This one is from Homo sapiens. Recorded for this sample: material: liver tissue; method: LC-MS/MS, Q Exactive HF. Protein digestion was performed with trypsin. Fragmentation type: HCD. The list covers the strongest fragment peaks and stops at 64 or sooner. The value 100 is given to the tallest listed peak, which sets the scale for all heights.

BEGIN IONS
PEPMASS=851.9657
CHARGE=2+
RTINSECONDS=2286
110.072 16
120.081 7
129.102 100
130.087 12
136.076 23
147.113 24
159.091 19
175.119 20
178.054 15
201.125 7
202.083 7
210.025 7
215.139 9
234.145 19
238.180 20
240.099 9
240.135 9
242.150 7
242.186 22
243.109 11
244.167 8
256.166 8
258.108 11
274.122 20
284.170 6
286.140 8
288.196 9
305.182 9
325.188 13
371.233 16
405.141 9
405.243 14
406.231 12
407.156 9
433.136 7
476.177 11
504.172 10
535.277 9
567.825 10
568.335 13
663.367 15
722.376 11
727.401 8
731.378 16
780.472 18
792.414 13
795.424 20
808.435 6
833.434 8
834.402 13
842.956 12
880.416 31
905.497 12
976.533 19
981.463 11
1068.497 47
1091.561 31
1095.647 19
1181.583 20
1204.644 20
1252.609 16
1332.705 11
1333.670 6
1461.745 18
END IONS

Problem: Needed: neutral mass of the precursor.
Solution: In daltons, 1701.917, from (m/z − 1.00728) × 2.

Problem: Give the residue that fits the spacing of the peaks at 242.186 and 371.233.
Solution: The gap comes to 129.047. The residue that fits is glutamate (E), residue mass 129.043.

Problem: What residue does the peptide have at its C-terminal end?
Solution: Lysine, written K.

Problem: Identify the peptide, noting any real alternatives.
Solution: LKEQLDALEKETASK
Estimated probability: 0.99

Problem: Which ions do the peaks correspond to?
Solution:
147.113,y1
234.145,y2
305.182,y3
406.231,y4
535.277,y5
663.367,y6
792.414,y7
905.497,y8
976.533,y9
1091.561,y10
1204.644,y11
1332.705,y12
1461.745,y13
731.378,y13 2+
795.424,y14 2+
242.186,b2
371.233,b3
727.401,b6
129.102,y1-H2O
130.087,y1-NH3
722.376,y13-H2O 2+
842.956,parent-H2O 2+

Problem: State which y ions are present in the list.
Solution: y1, y2, y3, y4, y5, y6, y7, y8, y9, y10, y11, y12, y13 and y14.

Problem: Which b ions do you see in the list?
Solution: b2, b3 and b6.

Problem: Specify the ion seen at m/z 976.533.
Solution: m/z 976.533 is labelled y9, which refers to the last 9 residues (ALEKETASK), charge 1+.

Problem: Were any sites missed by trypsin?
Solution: No cut occurred after K2 and K10, so the count is 2.